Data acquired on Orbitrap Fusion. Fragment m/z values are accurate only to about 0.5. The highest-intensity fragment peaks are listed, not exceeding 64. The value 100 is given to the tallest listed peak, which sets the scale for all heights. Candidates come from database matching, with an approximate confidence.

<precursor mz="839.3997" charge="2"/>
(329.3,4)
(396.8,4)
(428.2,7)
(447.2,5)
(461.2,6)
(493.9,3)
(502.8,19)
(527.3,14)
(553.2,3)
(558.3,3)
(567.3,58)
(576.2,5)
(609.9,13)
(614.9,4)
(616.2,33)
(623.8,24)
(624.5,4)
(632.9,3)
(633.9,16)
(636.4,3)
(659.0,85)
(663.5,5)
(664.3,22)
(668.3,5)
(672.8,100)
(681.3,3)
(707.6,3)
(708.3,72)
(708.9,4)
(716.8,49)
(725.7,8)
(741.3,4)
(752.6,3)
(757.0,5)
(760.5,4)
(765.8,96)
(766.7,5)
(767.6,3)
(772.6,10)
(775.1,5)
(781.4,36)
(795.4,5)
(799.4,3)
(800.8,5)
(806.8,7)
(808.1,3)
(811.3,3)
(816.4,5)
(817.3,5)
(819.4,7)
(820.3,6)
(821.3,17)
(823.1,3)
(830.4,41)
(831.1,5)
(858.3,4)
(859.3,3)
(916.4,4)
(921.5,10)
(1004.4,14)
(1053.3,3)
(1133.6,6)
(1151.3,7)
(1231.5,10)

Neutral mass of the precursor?
(m/z − 1.00728) × 2 = 1676.785 Da.

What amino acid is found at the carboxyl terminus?
E, glutamate.

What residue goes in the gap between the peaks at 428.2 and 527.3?
The spacing comes out at 99.1. That corresponds to valine (V), residue mass 99.1.

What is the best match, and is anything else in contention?
1. [TMT6plex]-VVVHQET[Phospho]EIADE, secure

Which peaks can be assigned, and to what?
672.8 [b9 2+], 765.8 [b11 2+], 708.3 [b10 2+], 567.3 [b8-H3PO4 2+], 716.8 [b11-H3PO4 2+], 830.4 [precursor-H2O 2+], 616.2 [b8 2+], 623.8 [b9-H3PO4 2+], 664.3 [b4], 502.8 [b7-H3PO4 2+], 527.3 [b3], 1004.4 [b7-H3PO4], 921.5 [b6], 1231.5 [b8], 1151.3 [y9], 428.2 [b2], 1133.6 [b8-H3PO4], 576.2 [y5], 447.2 [y4], 916.4 [y8-H3PO4], 329.3 [b1], 1053.3 [y9-H3PO4], 636.4 [a4]

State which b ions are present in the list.
b1, b2, b3, b4, b6, b8, b9, b10 and b11.

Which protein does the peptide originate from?
Protein 4.1 (EPB41, P11171), residues 853 to 864.

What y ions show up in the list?
y4, y5 and y9.

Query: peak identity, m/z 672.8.
The ion b9 2+ gives the peak at m/z 672.8; it corresponds to the first 9 residues (VVVHQETEI), charge 2+.